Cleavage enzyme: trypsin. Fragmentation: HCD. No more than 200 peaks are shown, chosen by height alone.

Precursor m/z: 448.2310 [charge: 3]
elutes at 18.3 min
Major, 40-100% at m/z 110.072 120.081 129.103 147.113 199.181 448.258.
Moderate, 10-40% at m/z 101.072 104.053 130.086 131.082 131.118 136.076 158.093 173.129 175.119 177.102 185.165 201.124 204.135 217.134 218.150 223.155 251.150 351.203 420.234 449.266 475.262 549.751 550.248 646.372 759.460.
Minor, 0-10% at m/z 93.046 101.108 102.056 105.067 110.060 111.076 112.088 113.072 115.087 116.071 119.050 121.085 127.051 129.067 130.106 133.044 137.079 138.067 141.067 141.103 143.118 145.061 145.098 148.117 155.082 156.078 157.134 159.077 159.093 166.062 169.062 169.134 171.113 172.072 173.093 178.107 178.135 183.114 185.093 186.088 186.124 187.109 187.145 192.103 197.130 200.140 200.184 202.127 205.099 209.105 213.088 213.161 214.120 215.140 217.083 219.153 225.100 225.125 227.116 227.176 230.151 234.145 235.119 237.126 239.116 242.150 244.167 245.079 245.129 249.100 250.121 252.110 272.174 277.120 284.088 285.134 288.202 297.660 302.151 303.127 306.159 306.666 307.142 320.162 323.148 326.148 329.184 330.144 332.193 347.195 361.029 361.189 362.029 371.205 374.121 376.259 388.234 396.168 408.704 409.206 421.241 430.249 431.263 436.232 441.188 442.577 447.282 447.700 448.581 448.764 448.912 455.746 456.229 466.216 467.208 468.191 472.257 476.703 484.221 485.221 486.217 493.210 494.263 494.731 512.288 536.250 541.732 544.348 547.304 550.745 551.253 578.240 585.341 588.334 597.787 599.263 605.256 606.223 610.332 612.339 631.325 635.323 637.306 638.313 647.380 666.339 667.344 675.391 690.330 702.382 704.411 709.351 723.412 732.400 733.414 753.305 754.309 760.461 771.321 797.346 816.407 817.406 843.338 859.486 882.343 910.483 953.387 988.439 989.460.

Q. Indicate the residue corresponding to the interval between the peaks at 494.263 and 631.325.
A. Here the gap is 137.062, a match for histidine (H) with its residue mass of 137.059.

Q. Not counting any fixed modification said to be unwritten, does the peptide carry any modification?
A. Negative.

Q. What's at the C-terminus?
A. K, lysine.

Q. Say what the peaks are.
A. y1 +K 147.113; y2 +A 218.150; y3 +E 347.195; y4 +F 494.263; y5 +H 631.325; y7 +GQ 816.407; y7²⁺ 408.704; y8²⁺ +D 466.216; y9 +G 988.439; y9²⁺ 494.731; b2 +IL 227.176; y1-H2O 129.103; y1-NH3 130.086; y2-H2O 200.140; y2-NH3 201.124; y3-H2O 329.184; y9-NH3²⁺ 486.217; y10-H2O²⁺ 549.751; y10-NH3²⁺ 550.248; a2 199.181; GQH internal 323.148; imm. Q 101.072; imm. K 101.108; imm. E 102.056; imm. H 110.072; imm. F 120.081; imm. H+i 111.076; imm. F+i 121.085; y1-H2O+i 130.106; y1+i 148.117; a2+i 200.184; y2-NH3+i 202.127; y2+i 219.153; y7²⁺+i 409.206; y10-NH3²⁺+i 550.745; y7+i 817.406

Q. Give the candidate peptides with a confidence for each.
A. ILQGDGQHFEAK
Posterior probability: 0.99
Not ruled out: none

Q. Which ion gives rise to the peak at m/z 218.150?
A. That's y2 at m/z 218.150, in other words the last 2 residues (AK), charge 1+.